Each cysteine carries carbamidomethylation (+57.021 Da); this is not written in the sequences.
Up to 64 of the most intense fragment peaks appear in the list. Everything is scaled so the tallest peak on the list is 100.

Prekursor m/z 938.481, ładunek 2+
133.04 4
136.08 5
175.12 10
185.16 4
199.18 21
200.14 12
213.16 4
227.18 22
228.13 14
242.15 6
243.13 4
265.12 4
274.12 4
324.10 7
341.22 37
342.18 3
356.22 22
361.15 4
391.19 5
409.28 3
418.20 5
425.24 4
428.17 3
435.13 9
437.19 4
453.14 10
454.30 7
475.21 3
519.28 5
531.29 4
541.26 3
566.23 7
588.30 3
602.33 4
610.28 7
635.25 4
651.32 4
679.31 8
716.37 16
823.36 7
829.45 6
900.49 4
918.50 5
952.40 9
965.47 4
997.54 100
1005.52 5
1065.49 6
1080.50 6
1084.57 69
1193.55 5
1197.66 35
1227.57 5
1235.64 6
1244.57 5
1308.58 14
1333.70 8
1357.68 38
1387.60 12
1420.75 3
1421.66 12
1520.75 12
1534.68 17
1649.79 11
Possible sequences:
* LIEYCLSPAINALQDR	0.99
Formula: C82H134N22O26S
Matched intensity: 68%
Bond coverage: 13 of 15
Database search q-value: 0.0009
Neutral mass: 1874.947 Da
Peak identities: y1 = 175.12, y3 = 418.20, y4 = 531.29, y5 = 602.33, y6 = 716.37, y7 = 829.45, y8 = 900.49, y9 = 997.54, y10 = 1084.57, y11 = 1197.66, y12 = 1357.68, y13 = 1520.75, y14 = 1649.79, b2 = 227.18, b3 = 356.22, b4 = 519.28, b5 = 679.31, a2 = 199.18, a5 = 651.32, internal IN-CO = 200.14, internal IN = 228.13, internal LQ = 242.15, internal CL = 274.12, internal YC = 324.10, internal CLS = 361.15, internal EYC-H2O = 435.13, internal YCL = 437.19, internal EYC = 453.14, internal IEYC = 566.23, immonium C(cam) = 133.04, immonium Y = 136.08

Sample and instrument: Species: Arabidopsis thaliana. Experimental condition: strain: Col-0; material: root; treatment: biotin 150 µM, 1 h; extract: streptavidin pull-down of biotinylated proteins. The protease used was trypsin. The instrument in this experiment was Q Exactive HF. Fragment m/z values are singly charged equivalents where a charge could be assigned, and as recorded otherwise.